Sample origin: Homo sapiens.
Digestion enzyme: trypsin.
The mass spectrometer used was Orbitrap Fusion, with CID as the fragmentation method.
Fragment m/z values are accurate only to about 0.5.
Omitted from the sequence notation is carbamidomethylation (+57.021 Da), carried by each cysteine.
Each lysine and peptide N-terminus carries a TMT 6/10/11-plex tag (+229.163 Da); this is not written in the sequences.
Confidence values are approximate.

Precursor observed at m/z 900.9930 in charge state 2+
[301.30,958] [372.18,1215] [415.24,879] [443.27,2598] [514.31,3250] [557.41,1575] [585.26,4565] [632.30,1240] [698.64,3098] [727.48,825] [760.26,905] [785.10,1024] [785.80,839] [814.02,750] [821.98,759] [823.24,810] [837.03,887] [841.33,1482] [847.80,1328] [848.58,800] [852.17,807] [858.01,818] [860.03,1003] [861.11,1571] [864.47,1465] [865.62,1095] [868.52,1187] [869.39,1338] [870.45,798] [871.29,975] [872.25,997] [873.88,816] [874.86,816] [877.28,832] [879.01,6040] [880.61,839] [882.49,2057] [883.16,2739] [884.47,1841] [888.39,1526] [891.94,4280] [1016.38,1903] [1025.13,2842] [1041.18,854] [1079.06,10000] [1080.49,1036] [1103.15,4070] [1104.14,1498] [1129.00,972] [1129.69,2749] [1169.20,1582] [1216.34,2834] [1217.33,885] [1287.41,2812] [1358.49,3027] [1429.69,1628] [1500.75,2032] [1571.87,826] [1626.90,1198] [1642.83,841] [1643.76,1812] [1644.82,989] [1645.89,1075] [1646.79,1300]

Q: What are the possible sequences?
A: AAAAALSQQQSLQER
Assignment confidence: 99%

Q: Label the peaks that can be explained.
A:
b1: 301.30
b2: 372.18
a3: 415.24
b3: 443.27
b4: 514.31
a5: 557.41
b5: 585.26
y5: 632.30
b6: 698.64
y6: 760.26
b14^2+: 814.02
y7-NH3: 871.29
y7: 888.39
precursor-H2O^2+: 891.94
y8: 1016.38
y9: 1103.15
y9 isotope: 1104.14
y10: 1216.34
y10 isotope: 1217.33
y11: 1287.41
y12: 1358.49
y13: 1429.69
y14: 1500.75
b14: 1626.90

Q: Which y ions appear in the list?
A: y5, y6, y7, y8, y9, y10, y11, y12, y13 and y14.

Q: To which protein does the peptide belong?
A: Splicing factor Cactin (CACTIN, Q8WUQ7), residues 129 to 143.

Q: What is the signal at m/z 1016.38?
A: m/z 1016.38 is y8: the last 8 residues (QQQSLQER), charge 1+.